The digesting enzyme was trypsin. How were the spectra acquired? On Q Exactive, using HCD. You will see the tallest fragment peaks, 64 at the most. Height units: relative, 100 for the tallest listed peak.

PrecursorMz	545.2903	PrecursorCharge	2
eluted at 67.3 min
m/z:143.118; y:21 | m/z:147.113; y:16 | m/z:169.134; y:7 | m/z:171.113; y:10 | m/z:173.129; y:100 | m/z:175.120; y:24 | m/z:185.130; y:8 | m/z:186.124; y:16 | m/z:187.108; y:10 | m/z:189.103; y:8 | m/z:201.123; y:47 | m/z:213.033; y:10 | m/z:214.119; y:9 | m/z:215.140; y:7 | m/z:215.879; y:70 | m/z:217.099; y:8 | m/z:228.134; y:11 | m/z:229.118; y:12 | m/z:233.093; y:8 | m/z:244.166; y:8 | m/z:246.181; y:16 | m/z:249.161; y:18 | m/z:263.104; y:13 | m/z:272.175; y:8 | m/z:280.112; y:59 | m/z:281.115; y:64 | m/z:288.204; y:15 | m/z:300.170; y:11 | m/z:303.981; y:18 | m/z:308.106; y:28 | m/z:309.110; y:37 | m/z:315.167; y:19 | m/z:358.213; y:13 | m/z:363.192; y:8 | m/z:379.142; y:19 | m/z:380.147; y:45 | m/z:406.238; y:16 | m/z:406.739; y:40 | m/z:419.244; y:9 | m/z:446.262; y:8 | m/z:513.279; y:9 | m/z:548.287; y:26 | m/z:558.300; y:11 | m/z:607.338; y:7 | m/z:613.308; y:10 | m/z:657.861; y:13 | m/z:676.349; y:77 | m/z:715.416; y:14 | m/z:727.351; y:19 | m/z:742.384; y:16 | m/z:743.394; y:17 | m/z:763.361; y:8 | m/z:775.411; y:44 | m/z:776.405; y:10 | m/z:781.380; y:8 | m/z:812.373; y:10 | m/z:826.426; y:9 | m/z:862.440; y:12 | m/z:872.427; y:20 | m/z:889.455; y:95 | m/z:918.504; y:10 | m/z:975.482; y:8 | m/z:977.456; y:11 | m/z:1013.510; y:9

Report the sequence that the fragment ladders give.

In neutral form, the 2+ precursor at m/z 545.2903 has a mass of 1088.566 Da.

In the y series, reading runs from the C-terminus and begins at water plus a proton (19.018):
y1 175.120: +156.102 = R
y2 288.204: +113.084 = L/I
y3 419.244: +131.040 = M
y4 548.287: +129.043 = E
y5 676.349: +128.062 = Q
y6 775.411: +99.062 = V
y7 889.455: +114.044 = N
Step from the last y ion to MH+: 200.12 = possibly L/I + S, or T + V

Take a proton (1.007) as the start and read the b series from the N-terminus:
b2 201.123: +200.116 = possibly L/I + S, or T + V
b3 315.167: +114.044 = N

Combined: <200.116>NVQEMLR. These steps give only the mass of each gap. Each L may be isoleucine.

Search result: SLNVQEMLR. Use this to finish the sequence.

Gap 200.116 -> SL (200.116)
Its calculated mass is 1088.565 Da, and the precursor gives 1088.566.

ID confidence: 0.99
Assigned peaks: y1 (175.120) | y2 (288.204) | y3 (419.244) | y4 (548.287) | y5 (676.349) | y6 (775.411) | y7 (889.455) | b2 (201.123) | b3 (315.167) | y7-NH3 (872.427) | a2 (173.129)